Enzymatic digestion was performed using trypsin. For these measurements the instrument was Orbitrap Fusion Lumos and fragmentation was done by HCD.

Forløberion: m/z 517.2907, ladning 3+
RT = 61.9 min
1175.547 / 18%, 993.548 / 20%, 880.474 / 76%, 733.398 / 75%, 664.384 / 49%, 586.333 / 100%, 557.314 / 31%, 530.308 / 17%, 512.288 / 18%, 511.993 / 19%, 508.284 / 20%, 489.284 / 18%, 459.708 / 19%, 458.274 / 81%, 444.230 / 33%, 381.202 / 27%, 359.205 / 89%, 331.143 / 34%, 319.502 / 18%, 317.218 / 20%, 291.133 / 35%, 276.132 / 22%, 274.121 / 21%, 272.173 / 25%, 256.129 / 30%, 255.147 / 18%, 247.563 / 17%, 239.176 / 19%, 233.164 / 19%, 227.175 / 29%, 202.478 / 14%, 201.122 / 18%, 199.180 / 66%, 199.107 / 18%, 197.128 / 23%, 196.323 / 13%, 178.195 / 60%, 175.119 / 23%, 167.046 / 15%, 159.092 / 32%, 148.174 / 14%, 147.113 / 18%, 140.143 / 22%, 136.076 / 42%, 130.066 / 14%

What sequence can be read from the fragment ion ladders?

A neutral mass of 1548.850 Da follows from the precursor at m/z 517.2907 with charge 3+.

y ladder, starting at 19.018 for water plus a proton, read from the C-terminus:
y1 175.119: +156.101 = R
y2 272.173: +97.054 = P
y3 359.205: +87.032 = S
y4 458.274: +99.069 = V
y5 586.333: +128.059 = Q
y6 733.398: +147.065 = F
y7 880.474: +147.076 = F
y8 993.548: +113.074 = L/I
Remainder from the last y ion to MH+: 556.31 = a gap, left open

b ladder from the N-terminus, baseline proton = 1.007:
b2 227.175: +226.168 = perhaps L/I + L/I
b ion 557.314: +330.139 = a gap, left open

Putting the steps together: [226.168 Da][330.139 Da]LFFQVSPR. This is not a full sequence. Leu and Ile weigh the same, so both are written L.

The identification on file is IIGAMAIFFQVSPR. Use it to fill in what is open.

226.168 Da is II, whose residues add up to 226.168.
330.139 Da is GAMA, whose residues add up to 330.136.
Whole peptide: calculated 1548.849 Da, measured 1548.850.

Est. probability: 99%
Peaks accounted for:
175.119 → y1
199.180 → a2
227.175 → b2
255.147 → y2-NH3
272.173 → y2
274.121 → int. AMA
331.143 → int. GAMA
359.205 → y3
458.274 → y4
557.314 → b6
586.333 → y5
733.398 → y6
880.474 → y7
993.548 → y8